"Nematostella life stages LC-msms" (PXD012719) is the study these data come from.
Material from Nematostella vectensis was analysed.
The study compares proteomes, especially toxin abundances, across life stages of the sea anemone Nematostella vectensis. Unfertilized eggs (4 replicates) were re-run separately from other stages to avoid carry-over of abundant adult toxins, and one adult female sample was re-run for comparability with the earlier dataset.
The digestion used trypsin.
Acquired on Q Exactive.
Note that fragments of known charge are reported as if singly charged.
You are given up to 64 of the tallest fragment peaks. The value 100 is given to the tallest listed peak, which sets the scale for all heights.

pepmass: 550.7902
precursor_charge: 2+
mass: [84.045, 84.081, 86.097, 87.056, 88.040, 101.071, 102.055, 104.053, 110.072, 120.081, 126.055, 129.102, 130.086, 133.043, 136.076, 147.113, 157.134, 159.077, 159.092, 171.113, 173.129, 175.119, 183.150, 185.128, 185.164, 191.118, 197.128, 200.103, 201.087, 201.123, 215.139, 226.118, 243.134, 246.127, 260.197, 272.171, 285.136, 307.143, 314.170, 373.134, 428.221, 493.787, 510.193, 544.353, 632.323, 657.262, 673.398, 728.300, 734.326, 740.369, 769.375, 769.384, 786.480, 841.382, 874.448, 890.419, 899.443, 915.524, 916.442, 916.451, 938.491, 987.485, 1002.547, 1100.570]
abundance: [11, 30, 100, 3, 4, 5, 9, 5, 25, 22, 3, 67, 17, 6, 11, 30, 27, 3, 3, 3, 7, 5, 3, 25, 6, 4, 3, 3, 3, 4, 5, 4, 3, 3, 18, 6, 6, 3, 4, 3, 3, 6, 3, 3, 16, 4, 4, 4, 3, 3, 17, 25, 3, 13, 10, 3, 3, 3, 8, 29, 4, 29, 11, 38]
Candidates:
* IAFHNEEIK (0.99)
Molecular formula: C50H77N13O15
Intensity explained: 74%
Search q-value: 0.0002
Order not shown by the fragments: N5-E7
Annotated peaks:
y1	147.113
y2	260.197
y5	632.323
y6	769.384
y7	916.451
y8	987.485
b2	185.128
b7	841.382
y1-H2O	129.102
y1-NH3	130.086
a2	157.134
precursor	1100.570
int(EI-CO)	215.139
int(EI)	243.134
int(FH)	285.136
int(NEE)	373.134
int(HNEE)	510.193
imm. E-H2O	84.045
imm. K-NH3	84.081
imm. L/I	86.097
imm. N	87.056
imm. E	102.055
imm. H	110.072
imm. F	120.081